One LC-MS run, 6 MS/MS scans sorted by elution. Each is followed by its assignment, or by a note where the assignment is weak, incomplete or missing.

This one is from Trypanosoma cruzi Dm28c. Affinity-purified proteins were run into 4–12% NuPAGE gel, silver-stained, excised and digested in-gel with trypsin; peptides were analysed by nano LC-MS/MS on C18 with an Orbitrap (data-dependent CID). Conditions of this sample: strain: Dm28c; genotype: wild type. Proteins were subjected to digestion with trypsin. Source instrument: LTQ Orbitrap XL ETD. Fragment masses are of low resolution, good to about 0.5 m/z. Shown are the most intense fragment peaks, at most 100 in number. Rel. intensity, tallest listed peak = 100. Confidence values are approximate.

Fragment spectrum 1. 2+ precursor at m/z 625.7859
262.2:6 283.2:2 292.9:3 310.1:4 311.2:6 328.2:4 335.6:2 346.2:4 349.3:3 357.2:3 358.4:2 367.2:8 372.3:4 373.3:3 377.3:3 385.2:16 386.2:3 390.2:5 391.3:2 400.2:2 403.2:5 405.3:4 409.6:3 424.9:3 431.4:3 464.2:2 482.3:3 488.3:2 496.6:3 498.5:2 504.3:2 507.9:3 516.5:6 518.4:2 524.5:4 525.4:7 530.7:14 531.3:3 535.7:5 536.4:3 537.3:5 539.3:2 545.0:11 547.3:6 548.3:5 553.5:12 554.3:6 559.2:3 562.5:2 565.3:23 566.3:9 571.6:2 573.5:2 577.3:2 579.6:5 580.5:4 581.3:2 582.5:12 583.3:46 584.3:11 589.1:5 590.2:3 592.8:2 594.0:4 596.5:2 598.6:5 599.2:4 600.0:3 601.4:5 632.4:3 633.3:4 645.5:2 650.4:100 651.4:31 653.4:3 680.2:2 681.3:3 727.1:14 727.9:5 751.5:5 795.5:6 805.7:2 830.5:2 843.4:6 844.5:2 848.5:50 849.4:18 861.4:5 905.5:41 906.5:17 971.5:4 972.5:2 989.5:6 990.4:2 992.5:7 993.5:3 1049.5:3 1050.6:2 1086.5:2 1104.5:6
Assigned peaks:
m/z 262.2: y2
m/z 328.2: b5-H2O
m/z 346.2: b5
m/z 367.2: y6-H2O^2
m/z 385.2: b6-H2O
m/z 386.2: b6-H2O M+1
m/z 390.2: y3
m/z 403.2: b6
m/z 482.3: b7-H2O
m/z 545.0: y11-H2O^2
m/z 582.5: y12^2
m/z 583.3: b8-H2O
m/z 584.3: b8-H2O M+1
m/z 633.3: y5-NH3
m/z 650.4: y5
m/z 651.4: y5 M+1
m/z 843.4: b10-H2O
m/z 844.5: b10-H2O M+1
m/z 848.5: y7
m/z 849.4: y7 M+1
m/z 861.4: b10
m/z 905.5: y8
m/z 906.5: y8 M+1
m/z 971.5: b11-H2O
m/z 989.5: b11
m/z 990.4: b11 M+1
m/z 992.5: y9
m/z 993.5: y9 M+1
m/z 1049.5: y10
m/z 1050.6: y10 M+1
m/z 1086.5: b12-H2O
m/z 1104.5: b12
Match: SGGGSGPTPYQDK
Estimated confidence: 99%
Alternatives: -
Observed mass: 1249.557 Da
Specificity: one end was not made by the enzyme

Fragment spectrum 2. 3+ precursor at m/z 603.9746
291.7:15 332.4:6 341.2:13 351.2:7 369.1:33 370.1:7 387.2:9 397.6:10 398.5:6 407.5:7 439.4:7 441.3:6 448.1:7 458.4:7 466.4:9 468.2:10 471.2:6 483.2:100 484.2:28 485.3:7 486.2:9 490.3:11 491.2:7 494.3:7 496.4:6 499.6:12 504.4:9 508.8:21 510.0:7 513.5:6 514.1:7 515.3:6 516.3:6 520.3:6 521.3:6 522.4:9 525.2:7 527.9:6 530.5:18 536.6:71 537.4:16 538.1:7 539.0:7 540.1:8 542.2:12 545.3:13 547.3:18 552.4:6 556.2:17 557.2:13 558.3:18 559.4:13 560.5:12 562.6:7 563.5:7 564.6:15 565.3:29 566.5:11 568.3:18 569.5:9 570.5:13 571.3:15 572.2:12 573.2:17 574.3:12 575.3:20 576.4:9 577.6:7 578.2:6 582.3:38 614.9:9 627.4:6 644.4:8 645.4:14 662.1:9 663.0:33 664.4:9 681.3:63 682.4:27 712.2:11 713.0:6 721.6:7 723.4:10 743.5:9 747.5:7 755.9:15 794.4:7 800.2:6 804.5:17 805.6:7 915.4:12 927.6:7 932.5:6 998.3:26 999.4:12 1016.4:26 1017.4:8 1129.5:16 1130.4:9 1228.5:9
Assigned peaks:
m/z 291.7: y5^2
m/z 341.2: y6^2
m/z 351.2: y3-H2O
m/z 369.1: y3
m/z 370.1: y3 M+1
m/z 387.2: b4
m/z 468.2: b5-H2O
m/z 483.2: y4
m/z 484.2: y4 M+1
m/z 486.2: b5
m/z 508.8: b10^2
m/z 536.6: y15^3
m/z 556.2: b11-H2O^2
m/z 565.3: b11^2
m/z 582.3: y5
m/z 614.9: b12^2
m/z 627.4: y11^2
m/z 663.0: y12^2
m/z 664.4: b13^2 or y6-NH3
m/z 681.3: y6
m/z 682.4: y6 M+1
m/z 755.9: y14^2
m/z 794.4: y7
m/z 800.2: b8
m/z 804.5: y15^2
m/z 915.4: b9
m/z 1016.4: b10
m/z 1017.4: b10 M+1
m/z 1129.5: b11
m/z 1130.4: b11 M+1
m/z 1228.5: b12
Match: [+27.9949]-SSPSVAKDDTLVVNGHR
Estimated confidence: 65%
Alternatives: SS[+27.9949]PSVAKDDTLVVNGHR - 10%; S[+27.9949]SPSVAKDDTLVVNGHR - 10%
Observed mass: 1808.902 Da

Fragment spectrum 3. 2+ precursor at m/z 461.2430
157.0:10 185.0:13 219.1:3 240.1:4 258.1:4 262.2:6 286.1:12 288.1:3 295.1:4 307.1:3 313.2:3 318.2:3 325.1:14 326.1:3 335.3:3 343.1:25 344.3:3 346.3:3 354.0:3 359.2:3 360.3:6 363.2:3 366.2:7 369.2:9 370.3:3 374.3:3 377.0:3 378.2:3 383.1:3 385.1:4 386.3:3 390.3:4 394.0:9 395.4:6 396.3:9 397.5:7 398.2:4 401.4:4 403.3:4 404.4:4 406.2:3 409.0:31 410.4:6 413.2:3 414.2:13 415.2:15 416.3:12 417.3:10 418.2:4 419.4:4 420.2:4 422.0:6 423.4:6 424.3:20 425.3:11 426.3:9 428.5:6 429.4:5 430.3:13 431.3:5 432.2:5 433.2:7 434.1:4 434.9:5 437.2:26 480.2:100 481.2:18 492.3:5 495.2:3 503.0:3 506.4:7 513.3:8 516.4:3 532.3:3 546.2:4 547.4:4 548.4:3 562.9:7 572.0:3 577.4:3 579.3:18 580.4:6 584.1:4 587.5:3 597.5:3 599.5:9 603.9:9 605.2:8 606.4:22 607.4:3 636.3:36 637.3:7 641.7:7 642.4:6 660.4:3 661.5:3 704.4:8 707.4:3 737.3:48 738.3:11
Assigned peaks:
m/z 157.0: a2 or y1-H2O
m/z 185.0: b2
m/z 258.1: a3
m/z 286.1: b3
m/z 325.1: b4-H2O
m/z 343.1: b4
m/z 369.2: y7^2
m/z 409.0: y3
m/z 414.2: a5
m/z 424.3: b5-H2O
m/z 480.2: y4
m/z 481.2: y4 M+1
m/z 495.2: b6-H2O
m/z 513.3: b6
m/z 579.3: y5
m/z 580.4: y5 M+1
m/z 636.3: y6
m/z 637.3: y6 M+1
m/z 737.3: y7
m/z 738.3: y7 M+1
Match: [+26.0157]-SATGVAFSR
Estimated confidence: 80%
Alternatives: -
Observed mass: 920.471 Da

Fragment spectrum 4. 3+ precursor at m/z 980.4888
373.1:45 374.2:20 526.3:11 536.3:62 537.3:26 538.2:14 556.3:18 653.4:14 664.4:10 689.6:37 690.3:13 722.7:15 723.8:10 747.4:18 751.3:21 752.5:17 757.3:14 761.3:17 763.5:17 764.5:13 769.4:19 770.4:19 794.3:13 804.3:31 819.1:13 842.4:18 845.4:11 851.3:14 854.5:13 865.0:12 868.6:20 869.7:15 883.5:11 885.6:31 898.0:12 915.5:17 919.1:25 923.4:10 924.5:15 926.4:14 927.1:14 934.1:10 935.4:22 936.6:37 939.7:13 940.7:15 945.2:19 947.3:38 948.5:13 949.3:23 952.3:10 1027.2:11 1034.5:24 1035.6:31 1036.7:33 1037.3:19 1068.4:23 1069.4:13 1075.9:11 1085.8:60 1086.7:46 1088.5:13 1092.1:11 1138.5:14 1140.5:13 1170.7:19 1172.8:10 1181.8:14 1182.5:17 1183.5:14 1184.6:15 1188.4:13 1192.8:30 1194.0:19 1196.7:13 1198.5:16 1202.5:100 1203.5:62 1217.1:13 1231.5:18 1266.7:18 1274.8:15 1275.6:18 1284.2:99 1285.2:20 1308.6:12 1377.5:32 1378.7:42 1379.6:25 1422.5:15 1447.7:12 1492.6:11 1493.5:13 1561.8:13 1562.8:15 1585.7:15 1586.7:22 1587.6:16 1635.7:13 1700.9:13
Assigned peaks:
m/z 373.1: y3
m/z 536.3: y4
m/z 537.3: y4 M+1
m/z 556.3: b5
m/z 747.4: y13^2 or y6-NH3
m/z 751.3: b7-H2O
m/z 769.4: b7
m/z 804.3: y14^2
m/z 868.6: b8
m/z 885.6: y15^2
m/z 936.6: y16^2
m/z 1035.6: y9
m/z 1036.7: y18^2
m/z 1085.8: y19^2
m/z 1088.5: b20^2
m/z 1182.5: y10
m/z 1183.5: y10 M+1
m/z 1192.8: y21^2
m/z 1202.5: b22^2
m/z 1284.2: b23^2
m/z 1378.7: y12
m/z 1379.6: y12 M+1
m/z 1493.5: y13
m/z 1561.8: b14
m/z 1562.8: b14 M+1
Match: TLQNVNVVISTYNDPVM[+15.9949]GDVQ[+0.9840]VYPEK
Estimated confidence: 60%
Alternatives: TLQNVNVVISTYNDPVM[+15.9949]GDVQVYPEK isolated at M+1 - 25%
Observed mass: 2938.445 Da

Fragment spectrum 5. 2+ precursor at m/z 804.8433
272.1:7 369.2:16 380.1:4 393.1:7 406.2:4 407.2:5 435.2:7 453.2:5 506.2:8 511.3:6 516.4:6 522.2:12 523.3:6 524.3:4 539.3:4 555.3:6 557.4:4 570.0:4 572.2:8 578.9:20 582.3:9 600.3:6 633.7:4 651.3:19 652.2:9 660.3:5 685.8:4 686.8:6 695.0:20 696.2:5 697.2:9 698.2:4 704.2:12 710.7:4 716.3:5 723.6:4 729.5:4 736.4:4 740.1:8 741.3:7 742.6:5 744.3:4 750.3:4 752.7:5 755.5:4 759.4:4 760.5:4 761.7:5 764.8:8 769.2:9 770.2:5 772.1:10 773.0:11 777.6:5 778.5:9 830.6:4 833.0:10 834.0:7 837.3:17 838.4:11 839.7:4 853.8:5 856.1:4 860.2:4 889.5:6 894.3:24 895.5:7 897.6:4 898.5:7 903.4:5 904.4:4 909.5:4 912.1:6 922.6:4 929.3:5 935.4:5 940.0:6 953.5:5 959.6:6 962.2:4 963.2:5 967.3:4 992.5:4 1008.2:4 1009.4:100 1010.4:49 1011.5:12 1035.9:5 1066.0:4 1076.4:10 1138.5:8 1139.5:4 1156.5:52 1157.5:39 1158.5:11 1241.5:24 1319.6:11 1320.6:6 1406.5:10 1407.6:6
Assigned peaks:
m/z 272.1: b3-H2O
m/z 393.1: y3
m/z 435.2: b4-H2O
m/z 453.2: b4
m/z 522.2: y4
m/z 572.2: a5
m/z 578.9: y9^2
m/z 582.3: b5-H2O
m/z 600.3: b5
m/z 651.3: y5
m/z 652.2: y5 M+1
m/z 660.3: y10^2
m/z 695.0: y11-H2O^2
m/z 697.2: b6-H2O
m/z 837.3: y6
m/z 838.4: y6 M+1
m/z 894.3: y7
m/z 895.5: y7 M+1
m/z 992.5: y8-NH3
m/z 1009.4: y8
m/z 1010.4: y8 M+1
m/z 1138.5: y9-H2O
m/z 1156.5: y9
m/z 1157.5: y9 M+1
m/z 1319.6: y10
m/z 1320.6: y10 M+1
m/z 1406.5: y11
m/z 1407.6: y11 M+1
Match: MASYFN[+0.9840]GWEEFAR
Estimated confidence: 98%
Alternatives: -
Observed mass: 1607.672 Da

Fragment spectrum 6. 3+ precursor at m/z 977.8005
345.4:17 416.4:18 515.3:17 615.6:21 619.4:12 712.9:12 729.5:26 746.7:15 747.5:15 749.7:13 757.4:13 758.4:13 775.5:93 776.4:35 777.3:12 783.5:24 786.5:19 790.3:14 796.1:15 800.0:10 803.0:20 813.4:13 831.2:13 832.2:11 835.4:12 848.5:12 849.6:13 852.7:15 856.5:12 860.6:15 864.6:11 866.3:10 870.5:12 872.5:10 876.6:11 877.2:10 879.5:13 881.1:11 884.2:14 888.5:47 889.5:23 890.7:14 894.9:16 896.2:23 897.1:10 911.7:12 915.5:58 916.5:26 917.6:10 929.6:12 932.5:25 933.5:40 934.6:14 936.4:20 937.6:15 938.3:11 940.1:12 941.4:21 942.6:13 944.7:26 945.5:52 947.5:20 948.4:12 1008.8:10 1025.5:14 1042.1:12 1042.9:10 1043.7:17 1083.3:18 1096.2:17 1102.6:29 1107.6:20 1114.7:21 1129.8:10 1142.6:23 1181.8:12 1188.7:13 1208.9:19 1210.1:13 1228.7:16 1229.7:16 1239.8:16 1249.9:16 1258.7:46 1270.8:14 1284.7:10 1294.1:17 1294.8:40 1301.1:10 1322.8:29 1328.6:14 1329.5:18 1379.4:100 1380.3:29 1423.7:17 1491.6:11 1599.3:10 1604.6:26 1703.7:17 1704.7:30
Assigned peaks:
m/z 345.4: y3
m/z 416.4: y4
m/z 515.3: y5
m/z 729.5: y7
m/z 852.7: b15^2
m/z 915.5: y9
m/z 916.5: y9 M+1
m/z 1043.7: y10
m/z 1114.7: y11
m/z 1142.6: b10
m/z 1228.7: y12
m/z 1258.7: b23^2
m/z 1294.1: b24^2
m/z 1322.8: b25^2
m/z 1328.6: b12
m/z 1379.4: b26^2
m/z 1491.6: b13
m/z 1703.7: b15
Match: [+27.9949]-SPSTGENFFFGEYLVNAQGEDVVAGIR
Estimated confidence: 25%
Alternatives: S[+27.9949]PSTGENFFFGEYLVNAQGEDVVAGIR - 20%; SPS[+27.9949]TGENFFFGEYLVNAQGEDVVAGIR - 20%; SPST[+27.9949]GENFFFGEYLVNAQGEDVVAGIR - 15%
Observed mass: 2930.380 Da